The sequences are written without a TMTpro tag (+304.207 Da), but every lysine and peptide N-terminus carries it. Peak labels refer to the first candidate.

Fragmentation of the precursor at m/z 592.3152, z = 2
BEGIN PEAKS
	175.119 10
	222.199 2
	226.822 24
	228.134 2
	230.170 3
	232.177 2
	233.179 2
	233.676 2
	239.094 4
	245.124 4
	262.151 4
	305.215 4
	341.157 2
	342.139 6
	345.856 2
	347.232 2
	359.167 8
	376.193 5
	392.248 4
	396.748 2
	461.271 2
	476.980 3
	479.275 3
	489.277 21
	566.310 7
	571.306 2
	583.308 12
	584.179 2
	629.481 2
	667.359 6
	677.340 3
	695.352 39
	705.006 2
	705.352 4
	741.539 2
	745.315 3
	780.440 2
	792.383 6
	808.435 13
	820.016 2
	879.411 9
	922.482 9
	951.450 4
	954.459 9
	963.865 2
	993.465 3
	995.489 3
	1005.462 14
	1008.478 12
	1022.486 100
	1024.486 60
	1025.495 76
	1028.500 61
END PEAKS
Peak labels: 695.352 -> b4 | 489.277 -> y4 | 808.435 -> b5 | 583.308 -> p-H2O²⁺ | 175.119 -> y1 | 922.482 -> b6 | 359.167 -> y3-NH3 | 566.310 -> b3 | 667.359 -> a4 | 792.383 -> y7 | 376.193 -> y3 | 245.124 -> y2-NH3 | 305.215 -> whole tag | 705.352 -> y6 | 262.151 -> y2 | 392.248 -> b1 | 479.275 -> b2 | 677.340 -> b4-H2O | 780.440 -> a5 | 461.271 -> b2-H2O
Top candidate: SSSEINSR
Match probability: 99%
PTMs: only the fixed ones
Molecular formula: C41[13C]7H83N13[15N]2O19
Calculated mass: 1182.6165 Da
Precursor error: -0.6 ppm
Bond coverage: 7 of 7

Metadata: Digestion was done with trypsin. Run on Orbitrap Fusion Lumos.